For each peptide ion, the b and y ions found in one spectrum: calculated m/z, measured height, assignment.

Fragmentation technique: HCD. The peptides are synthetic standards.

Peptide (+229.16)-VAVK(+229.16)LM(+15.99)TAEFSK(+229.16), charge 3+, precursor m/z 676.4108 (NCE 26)
(329.24, 50) <b1>
(485.35, 50) <b5²⁺>
(558.86, 100) <b6²⁺>
(609.39, 50) <b7²⁺>
(610.38, 100) <y3>
(644.91, 100) <b8²⁺>
(709.43, 100) <b9²⁺>
(739.42, 50) <y4>
(850.00, 100) <y11²⁺>

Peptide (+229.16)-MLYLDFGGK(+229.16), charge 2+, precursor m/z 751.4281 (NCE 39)
(361.21, 100) <b1>
(376.28, 17) <y1>
(433.30, 17) <y2>
(474.29, 70) <b2>
(490.32, 33) <y3>
(637.39, 92) <y4>
(750.44, 15) <b4>
(752.41, 30) <y5>
(865.47, 57) <b5>
(1012.54, 6) <b6>
(1028.56, 18) <y7>
(1069.56, 4) <b7>
(1126.58, 2) <b8>
(1141.65, 12) <y8>

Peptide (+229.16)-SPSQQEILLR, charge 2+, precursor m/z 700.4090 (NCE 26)
(288.20, 8) <y2>
(317.20, 100) <b1>
(401.29, 7) <y3>
(501.29, 5) <b3>
(514.37, 31) <y4>
(542.31, 13) <y9²⁺>
(629.35, 9) <b4>
(757.40, 7) <b5>
(771.47, 5) <y6>
(886.45, 40) <b6>
(986.56, 4) <y8>
(999.53, 19) <b7>
(1083.62, 82) <y9>
(1112.61, 19) <b8>
(1225.70, 20) <b9>

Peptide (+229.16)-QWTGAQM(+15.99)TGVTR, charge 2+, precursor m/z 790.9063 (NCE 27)
(175.12, 27) <y1>
(276.17, 6) <y2>
(358.23, 100) <b1>
(432.26, 14) <y4>
(533.30, 5) <y5>
(544.31, 38) <b2>
(645.36, 28) <b3>
(680.34, 3) <y6>
(702.38, 6) <b4>
(773.41, 19) <b5>
(808.40, 7) <y7>
(901.47, 12) <b6>
(936.46, 18) <y9>
(1037.50, 18) <y10>
(1048.51, 5) <b7>
(1149.56, 3) <b8>
(1223.58, 24) <y11>
(1305.65, 6) <b10>
(1406.69, 5) <b11>

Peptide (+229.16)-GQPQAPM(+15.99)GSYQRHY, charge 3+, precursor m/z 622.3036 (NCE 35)
(182.08, 3) <y1>
(287.19, 4) <b1>
(319.14, 6) <y2>
(415.25, 100) <b2>
(427.20, 1) <y6²⁺>
(455.71, 4) <y7²⁺>
(475.24, 3) <y3>
(512.30, 4) <b3>
(529.23, 5) <y8²⁺>
(577.76, 27) <y9²⁺>
(603.30, 5) <y4>
(613.27, 2) <y10²⁺>
(640.36, 46) <b4>
(711.40, 41) <b5>
(766.36, 8) <y5>
(853.40, 5) <y6>
(910.42, 20) <y7>
(1057.45, 4) <y8>
(1154.50, 9) <y9>
(1225.54, 2) <y10>

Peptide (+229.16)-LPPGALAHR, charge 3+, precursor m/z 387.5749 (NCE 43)
(156.59, 3) <y2²⁺>
(175.12, 26) <y1>
(192.11, 1) <y3²⁺>
(312.18, 8) <y2>
(343.25, 100) <b1>
(383.21, 17) <y3>
(440.31, 5) <b2>
(496.30, 7) <y4>
(567.34, 2) <y5>
(594.38, 7) <b4>
(624.36, 7) <y6>
(665.42, 1) <b5>
(721.41, 2) <y7>

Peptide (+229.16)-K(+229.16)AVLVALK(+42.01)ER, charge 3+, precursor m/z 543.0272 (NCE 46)
(175.12, 71) <y1>
(294.22, 46) <b1²⁺>
(304.16, 10) <y2>
(329.74, 75) <b2²⁺>
(379.27, 100) <b3²⁺>
(435.81, 98) <b4²⁺>
(474.27, 12) <y3>
(485.35, 76) <b5²⁺>
(520.87, 62) <b6²⁺>
(577.41, 7) <b7²⁺>
(587.35, 11) <y4>
(658.39, 26) <y5>
(726.98, 1) <b9²⁺>
(870.54, 20) <y7>
(1040.65, 17) <y9>